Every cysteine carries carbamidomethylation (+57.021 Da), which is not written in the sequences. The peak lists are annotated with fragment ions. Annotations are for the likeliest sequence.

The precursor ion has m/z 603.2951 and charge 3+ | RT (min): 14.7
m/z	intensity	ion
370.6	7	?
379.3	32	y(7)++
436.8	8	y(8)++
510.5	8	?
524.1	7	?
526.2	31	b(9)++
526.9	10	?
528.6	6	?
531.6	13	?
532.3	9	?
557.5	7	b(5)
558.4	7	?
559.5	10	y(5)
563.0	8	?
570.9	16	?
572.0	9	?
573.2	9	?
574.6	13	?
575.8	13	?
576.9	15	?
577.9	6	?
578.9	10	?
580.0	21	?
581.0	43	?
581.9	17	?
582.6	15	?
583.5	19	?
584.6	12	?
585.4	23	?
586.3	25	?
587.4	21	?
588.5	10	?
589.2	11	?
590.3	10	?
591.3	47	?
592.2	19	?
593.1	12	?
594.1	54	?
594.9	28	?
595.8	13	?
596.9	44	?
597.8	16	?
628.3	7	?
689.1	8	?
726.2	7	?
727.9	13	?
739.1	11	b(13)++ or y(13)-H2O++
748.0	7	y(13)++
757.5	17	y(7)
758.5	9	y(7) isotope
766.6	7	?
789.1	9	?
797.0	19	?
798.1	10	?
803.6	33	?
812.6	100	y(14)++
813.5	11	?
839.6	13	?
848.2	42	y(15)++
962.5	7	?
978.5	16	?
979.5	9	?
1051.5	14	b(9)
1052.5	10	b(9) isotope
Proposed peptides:
#1 IAEDKSYEDPTNIQGK, probability 0.99
Modified residues: none | Theoretical neutral mass: 1806.8636 Da | Precursor error: -0.1 ppm | Bond coverage: 7 of 15 | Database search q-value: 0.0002 | From protein: Spectrin alpha, erythrocytic 1 (SPTA1, F6ZK25) | Protein positions: 66-81 | Residues the ladder does not order: D4-K5, S6-E8, P10-T11, N12-K16

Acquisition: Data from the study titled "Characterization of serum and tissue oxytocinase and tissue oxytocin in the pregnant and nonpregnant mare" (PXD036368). organism=Equus caballus. The sample was digested using trypsin. Acquisition instrument: Orbitrap Fusion. Fragment tolerance: 0.5 m/z.